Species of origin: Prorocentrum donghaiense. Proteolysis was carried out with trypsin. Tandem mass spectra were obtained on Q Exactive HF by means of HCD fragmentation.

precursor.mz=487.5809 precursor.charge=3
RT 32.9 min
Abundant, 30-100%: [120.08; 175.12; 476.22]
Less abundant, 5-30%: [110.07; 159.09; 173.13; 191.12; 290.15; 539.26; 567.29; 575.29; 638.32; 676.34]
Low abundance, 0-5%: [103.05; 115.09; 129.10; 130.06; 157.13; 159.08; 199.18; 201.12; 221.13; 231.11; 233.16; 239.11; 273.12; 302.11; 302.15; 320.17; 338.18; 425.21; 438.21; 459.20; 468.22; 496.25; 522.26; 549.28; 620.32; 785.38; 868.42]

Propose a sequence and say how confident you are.
VTHSAAAFTVWDR
Confidence in the match: very strong

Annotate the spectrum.
110.07 (H immonium), 120.08 (F immonium), 159.08 (internal SA), 159.09 (W immonium), 173.13 (a2+), 175.12 (y1+), 201.12 (b2+), 239.11 (internal TH), 273.12 (y2-NH3+), 290.15 (y2+), 302.11 (internal WD), 320.17 (b3-H2O+), 338.18 (b3+), 425.21 (b4+), 459.20 (y3-NH3+), 476.22 (y3+), 496.25 (b5+), 549.28 (b6-H2O+), 567.29 (b6+), 575.29 (y4+), 620.32 (b7-H2O+), 638.32 (b7+), 676.34 (y5+), 868.42 (b9-H2O+)

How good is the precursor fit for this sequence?
Calculated m/z 487.5809 implies an error of 0.0 ppm.